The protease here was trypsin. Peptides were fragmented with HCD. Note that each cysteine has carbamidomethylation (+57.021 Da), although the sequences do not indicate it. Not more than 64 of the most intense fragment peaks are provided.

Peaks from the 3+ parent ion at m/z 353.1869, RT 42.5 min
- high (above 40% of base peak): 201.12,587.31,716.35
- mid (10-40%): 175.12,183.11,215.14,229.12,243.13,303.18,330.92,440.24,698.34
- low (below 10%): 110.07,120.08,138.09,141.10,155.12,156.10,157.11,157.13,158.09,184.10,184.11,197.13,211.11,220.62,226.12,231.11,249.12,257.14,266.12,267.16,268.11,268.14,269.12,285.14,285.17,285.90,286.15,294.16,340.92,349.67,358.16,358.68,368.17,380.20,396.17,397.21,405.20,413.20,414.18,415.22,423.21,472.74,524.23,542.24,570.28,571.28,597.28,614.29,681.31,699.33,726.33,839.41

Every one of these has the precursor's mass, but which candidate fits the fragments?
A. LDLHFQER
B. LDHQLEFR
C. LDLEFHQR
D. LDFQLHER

It is C, LDLEFHQR. The matched b and y ions number 6 for A, 5 for B, 11 for C and 4 for D.

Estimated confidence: 99%
Fragment ions: 201.12 is a2 | 587.31 is y4 | 716.35 is y5 | 440.24 is y3 | 303.18 is y2 | 229.12 is b2 | 175.12 is y1 | 215.14 is internal LE-CO | 243.13 is internal LE | 698.34 is y5-H2O | 286.15 is y2-NH3 | 110.07 is H immonium | 285.14 is internal FH | 220.62 is y3++ | 358.16 is internal DLE | 120.08 is F immonium | 294.16 is y4++ | 349.67 is y5-H2O++ | 570.28 is y4-NH3 | 396.17 is internal EFH-H2O | 423.21 is y3-NH3 | 413.20 is internal FHQ | 472.74 is y7++ | 285.17 is y2-H2O | 257.14 is internal FH-CO | 266.12 is internal HQ | 414.18 is internal EFH | 415.22 is y6++ | 158.09 is y1-NH3 | 358.68 is y5++ | 157.11 is y1-H2O | 542.24 is internal EFHQ | 211.11 is b2-H2O